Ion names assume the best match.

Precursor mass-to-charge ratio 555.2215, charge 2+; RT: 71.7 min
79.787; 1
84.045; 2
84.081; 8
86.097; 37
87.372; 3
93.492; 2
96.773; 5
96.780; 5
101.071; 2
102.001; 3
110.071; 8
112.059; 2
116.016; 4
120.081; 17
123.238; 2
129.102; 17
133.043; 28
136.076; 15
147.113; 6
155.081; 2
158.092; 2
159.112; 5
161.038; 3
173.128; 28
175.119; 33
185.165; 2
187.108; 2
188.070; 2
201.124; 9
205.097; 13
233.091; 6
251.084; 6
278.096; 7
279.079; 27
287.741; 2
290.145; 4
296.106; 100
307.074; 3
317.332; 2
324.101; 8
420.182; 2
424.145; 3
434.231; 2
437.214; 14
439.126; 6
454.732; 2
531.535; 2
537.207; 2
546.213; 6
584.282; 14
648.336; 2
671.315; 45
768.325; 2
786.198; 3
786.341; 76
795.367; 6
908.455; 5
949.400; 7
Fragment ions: 120.081 (imm. F), 133.043 (a1), 136.076 (imm. Y), 158.092 (y1-17), 175.119 (y1), 290.145 (y2), 296.106 (a2), 324.101 (b2), 437.214 (y3), 439.126 (b3), 546.213 (parent-18^2), 584.282 (y4), 671.315 (y5), 768.325 (y6-18), 786.341 (y6), 949.400 (y7)
Proposed sequence: C(+57.02)YDSFFDR
Reliability: 99%
Lower-ranked matches: nothing close
Calculated mass: 1108.4284 Da
Cleavages seen: 7 of 7
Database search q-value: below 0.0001
Protein: Immunity protein YokJ (yokJ, O31997)

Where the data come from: The study covers Escherichia coli and Bacillus subtilis subsp. subtilis 6051-HGW. Proteolytic enzyme: trypsin. Instrument: Q Exactive Plus; fragmentation: HCD.